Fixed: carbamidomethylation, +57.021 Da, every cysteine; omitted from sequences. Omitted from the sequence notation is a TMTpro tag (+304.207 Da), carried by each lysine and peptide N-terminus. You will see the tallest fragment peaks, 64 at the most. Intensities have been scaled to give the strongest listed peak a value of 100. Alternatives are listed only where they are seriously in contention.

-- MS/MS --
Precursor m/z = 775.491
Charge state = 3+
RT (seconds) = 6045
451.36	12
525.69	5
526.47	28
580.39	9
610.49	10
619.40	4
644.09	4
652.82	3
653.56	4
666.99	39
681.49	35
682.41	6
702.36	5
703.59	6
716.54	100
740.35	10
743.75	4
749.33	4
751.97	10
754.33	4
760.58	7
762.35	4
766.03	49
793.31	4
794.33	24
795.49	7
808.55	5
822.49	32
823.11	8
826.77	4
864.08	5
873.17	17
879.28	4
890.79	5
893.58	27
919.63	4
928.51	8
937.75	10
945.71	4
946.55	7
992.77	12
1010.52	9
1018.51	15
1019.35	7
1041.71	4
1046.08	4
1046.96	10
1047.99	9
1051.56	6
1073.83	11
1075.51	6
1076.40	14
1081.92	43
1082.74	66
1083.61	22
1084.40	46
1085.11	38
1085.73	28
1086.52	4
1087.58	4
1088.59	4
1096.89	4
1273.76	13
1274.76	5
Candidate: QWKPALVVLTEK (99%)
Modifications: only the fixed ones
Chemical formula: C91[13C]21H185N19[15N]6O26
Calculated monoisotopic mass: 2323.4449 Da
Share of listed intensity explained: 49%
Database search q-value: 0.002
Protein match: Beta-1-syntrophin (Sntb1, Q99L88)
Residues: 339-350
Fragment assignments: 451.36 -> y1 | 526.47 -> b3^2 | 580.39 -> y2 | 610.49 -> b5^2 | 619.40 -> b2 | 666.99 -> b6^2 | 681.49 -> y3 | 682.41 -> y3 isotope | 716.54 -> b7^2 | 766.03 -> b8^2 | 794.33 -> y4 | 795.49 -> y4 isotope | 822.49 -> b9^2 | 873.17 -> b10^2 | 893.58 -> y5 | 937.75 -> b11^2 or y11-H2O^2 | 946.55 -> y11^2 | 992.77 -> y6 | 1051.56 -> b3 | 1273.76 -> y9 | 1274.76 -> y9 isotope

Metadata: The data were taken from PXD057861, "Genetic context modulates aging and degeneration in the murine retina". Sample from Mus musculus. Recorded for this sample: material: retina; mixed conditions: nine mouse strains at 4, 12 and 18 months, both sexes, plus pooled carrier channel. Digestion was done with trypsin. Acquired on Orbitrap Eclipse with CID. The fragment scans are low resolution (about ±0.5 m/z).